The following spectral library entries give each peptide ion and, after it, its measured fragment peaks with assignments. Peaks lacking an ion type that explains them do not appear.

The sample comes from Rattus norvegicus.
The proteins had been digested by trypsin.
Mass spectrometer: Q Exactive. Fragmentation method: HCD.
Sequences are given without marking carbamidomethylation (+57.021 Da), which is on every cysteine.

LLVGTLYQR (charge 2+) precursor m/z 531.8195
158.093	54 <y1-NH3>
175.119	250 <y1>
185.165	304 <internal-LV-CO>
187.145	97 <internal-TL-CO>
197.128	38 <internal-TL-H2O>
199.181	979 <a2>
213.161	143 <internal-LV>
215.139	50 <internal-TL>
227.176	573 <b2>
240.135	51 <internal-VGT-H2O>
258.145	72 <internal-VGT>
286.151	57 <y2-NH3>
303.178	39 <y2>
449.214	36 <y3-NH3>
466.240	160 <y3>
579.327	97 <y4>
680.375	115 <y5>
719.390	86 <y6-H2O>
720.375	47 <y6-NH3>
737.393	807 <y6>
818.455	67 <y7-H2O>
819.441	53 <y7-NH3>
836.461	1000 <y7>
949.543	105 <y8>
Reliability: 0.99

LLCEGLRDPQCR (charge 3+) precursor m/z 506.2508
143.117	55 <internal-GL-CO>
171.113	53 <internal-GL>
175.119	261 <y1>
199.181	694 <a2>
227.176	125 <b2>
262.085	88 <internal-CE-CO>
290.081	68 <internal-CE>
347.103	49 <internal-CEG>
442.240	76 <internal-GLRD>
501.249	139 <y8^2+>
543.234	59 <y4-NH3>
560.260	1000 <y4>
565.769	116 <y9^2+>
637.270	49 <y10-NH3^2+>
645.787	659 <y10^2+>
675.287	74 <y5>
702.325	285 <y11^2+>
984.468	56 <y8-NH3>
Reliability: 0.99

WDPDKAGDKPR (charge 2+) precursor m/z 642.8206
159.091	596 <W immonium>
175.119	588 <y1>
185.093	427 <internal-DP-CO>
213.087	497 <internal-DP>
302.110	392 <b2>
341.183	506 <internal-PDK>
400.266	950 <y3>
412.218	357 <internal-PDKA>
492.268	453 <y9^2+>
572.314	778 <y5>
771.453	366 <y7>
886.474	325 <y8>
983.521	1000 <y9>
Reliability: 0.99

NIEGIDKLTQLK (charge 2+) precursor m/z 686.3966
147.112	235 <y1>
200.140	1000 <a2>
228.135	347 <b2>
260.197	121 <y2>
357.174	100 <b3>
414.191	77 <b4>
489.306	97 <y4>
572.825	60 <y10^2+>
730.489	94 <y6>
845.506	165 <y7>
1015.617	287 <y9>
1126.637	74 <y10-H2O>
1144.661	392 <y10>
Reliability: 0.99